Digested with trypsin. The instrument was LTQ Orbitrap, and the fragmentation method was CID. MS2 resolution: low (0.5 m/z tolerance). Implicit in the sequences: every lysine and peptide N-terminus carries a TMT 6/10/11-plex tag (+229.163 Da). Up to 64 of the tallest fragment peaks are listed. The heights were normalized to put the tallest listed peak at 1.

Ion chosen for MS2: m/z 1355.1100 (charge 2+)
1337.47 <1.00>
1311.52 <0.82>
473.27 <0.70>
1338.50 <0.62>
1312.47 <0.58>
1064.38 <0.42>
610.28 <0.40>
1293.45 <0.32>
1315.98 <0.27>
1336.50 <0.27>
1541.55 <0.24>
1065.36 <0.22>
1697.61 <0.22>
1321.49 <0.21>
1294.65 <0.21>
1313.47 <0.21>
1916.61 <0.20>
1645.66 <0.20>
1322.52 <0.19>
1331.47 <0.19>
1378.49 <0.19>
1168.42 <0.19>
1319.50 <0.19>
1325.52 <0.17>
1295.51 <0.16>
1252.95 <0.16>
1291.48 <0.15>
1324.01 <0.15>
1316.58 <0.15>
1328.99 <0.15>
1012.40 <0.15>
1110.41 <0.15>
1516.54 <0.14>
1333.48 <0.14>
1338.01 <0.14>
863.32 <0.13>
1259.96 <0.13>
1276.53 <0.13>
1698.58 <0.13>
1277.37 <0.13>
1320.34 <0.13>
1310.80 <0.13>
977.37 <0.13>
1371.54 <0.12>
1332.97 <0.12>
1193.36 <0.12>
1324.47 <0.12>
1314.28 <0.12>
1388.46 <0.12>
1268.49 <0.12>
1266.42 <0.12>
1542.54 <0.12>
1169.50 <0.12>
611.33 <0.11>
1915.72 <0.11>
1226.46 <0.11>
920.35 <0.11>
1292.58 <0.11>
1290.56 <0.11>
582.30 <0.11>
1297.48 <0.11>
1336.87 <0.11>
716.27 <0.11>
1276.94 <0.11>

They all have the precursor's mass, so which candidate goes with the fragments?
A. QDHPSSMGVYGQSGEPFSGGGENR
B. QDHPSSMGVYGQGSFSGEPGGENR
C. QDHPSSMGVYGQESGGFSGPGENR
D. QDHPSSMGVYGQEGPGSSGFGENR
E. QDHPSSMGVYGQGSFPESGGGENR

Option C.

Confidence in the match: 0.99
What each peak is:
mz,ion
473.27,b2+
582.30,a3+
610.28,b3+
611.33,b3+ iso1
716.27,y7+
863.32,y8+ or b6-H2O+
920.35,y9+
977.37,y10+
1012.40,b7+
1064.38,y11+
1065.36,y11+ iso1
1168.42,b9+
1169.50,b9+ iso1
1193.36,y12+
1321.49,y13+
1322.52,y13+ iso1
1331.47,b10+
1371.54,b11-NH3+
1378.49,y14+
1388.46,b11+
1516.54,b12+
1541.55,y15+
1542.54,y15+ iso1
1645.66,b13+
1697.61,y17+
1698.58,y17+ iso1
1915.72,y19+